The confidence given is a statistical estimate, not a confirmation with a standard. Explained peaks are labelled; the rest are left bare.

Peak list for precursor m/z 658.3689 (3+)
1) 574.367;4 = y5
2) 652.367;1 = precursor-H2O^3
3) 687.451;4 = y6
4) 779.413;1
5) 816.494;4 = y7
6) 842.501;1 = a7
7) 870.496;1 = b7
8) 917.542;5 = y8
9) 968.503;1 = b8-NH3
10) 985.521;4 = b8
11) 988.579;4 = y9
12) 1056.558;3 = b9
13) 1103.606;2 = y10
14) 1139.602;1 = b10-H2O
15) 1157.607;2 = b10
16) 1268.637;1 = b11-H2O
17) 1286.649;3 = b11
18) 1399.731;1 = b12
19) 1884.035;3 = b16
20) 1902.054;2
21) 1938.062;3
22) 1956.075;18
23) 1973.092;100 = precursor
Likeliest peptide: NPRKFNLDATELSIRKA
Match probability: 90%
Close rivals: n/a
Precursor error: -0.3 ppm | Explained intensity: 86% | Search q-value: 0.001 | Species: Homo sapiens | Residues whose order the peaks leave open: N1-L7, S13-K16

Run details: Origin (species): Homo sapiens. The study asks whether proteasome-catalyzed peptide cis-splicing generates HLA class I-bound HIV-1 epitopes on infected cells. HLA-I peptides were immunoprecipitated from HIV-1-infected and uninfected human cell lines (C8166 T cells and CD4.221 single HLA allele transfectants) and sequenced de novo by LC-MS/MS to find spliced viral peptides. Sample conditions: strain: C8166; material: T cell line cells; treatment: uninfected; extract: HLA class I-bound peptides (W6/32 immunoprecipitation). There was no protease digestion in this experiment. Analysis was carried out on Orbitrap Fusion Lumos.